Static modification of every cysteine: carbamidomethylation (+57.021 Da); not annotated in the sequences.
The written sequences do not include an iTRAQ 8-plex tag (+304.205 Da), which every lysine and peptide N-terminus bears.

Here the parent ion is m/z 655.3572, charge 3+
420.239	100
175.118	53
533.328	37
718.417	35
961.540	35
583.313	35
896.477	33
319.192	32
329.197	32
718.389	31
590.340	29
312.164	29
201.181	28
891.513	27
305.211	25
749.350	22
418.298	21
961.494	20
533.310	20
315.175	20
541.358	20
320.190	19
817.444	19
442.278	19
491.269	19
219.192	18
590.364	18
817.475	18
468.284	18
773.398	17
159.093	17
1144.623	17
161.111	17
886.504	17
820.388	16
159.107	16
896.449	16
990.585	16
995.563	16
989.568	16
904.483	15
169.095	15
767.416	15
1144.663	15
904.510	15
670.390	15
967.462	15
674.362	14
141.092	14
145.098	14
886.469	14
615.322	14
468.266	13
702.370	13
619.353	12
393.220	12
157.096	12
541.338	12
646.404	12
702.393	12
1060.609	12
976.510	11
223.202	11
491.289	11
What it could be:
1) DLGQVSVGSFEVLPGR (99%)
Formula: C80[13C]7H142N23[15N]O27 | Precursor mass error: -9.3 ppm | Share of listed intensity explained: 40% | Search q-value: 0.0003 | Protein match: C3H1-type domain-containing protein (HELZ2, A0ABI7WUP9) | Position in protein: 1098-1113 | Organism: Felis catus | Observed mass: 1963.050 Da | Stretches of unproven order: P14-G15
Labelled peaks: 420.239 -> b(1) | 175.118 -> y(1) | 533.328 -> b(2) | 718.417 -> b(4) | 329.197 -> y(3) | 590.340 -> b(3) | 312.164 -> y(3)-17 | 305.211 -> cleaved tag | 961.494 -> y(9) | 817.444 -> y(7) | 442.278 -> y(4) | 817.475 -> b(5) | 886.504 -> b(6)-18 | 904.483 -> y(8) | 904.510 -> b(6) | 670.390 -> y(6) | 886.469 -> y(8)-18 | 615.322 -> y(12)-17^2 | 541.338 -> y(5) | 1060.609 -> b(8)

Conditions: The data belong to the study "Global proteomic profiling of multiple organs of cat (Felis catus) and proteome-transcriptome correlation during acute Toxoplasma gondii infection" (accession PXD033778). Organism(s): Felis catus. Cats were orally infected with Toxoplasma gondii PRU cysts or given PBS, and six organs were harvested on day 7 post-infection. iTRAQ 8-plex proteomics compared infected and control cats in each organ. Recorded for this sample: time: 7 days post-infection. The digest was prepared with trypsin. Acquisition instrument: TripleTOF 5600.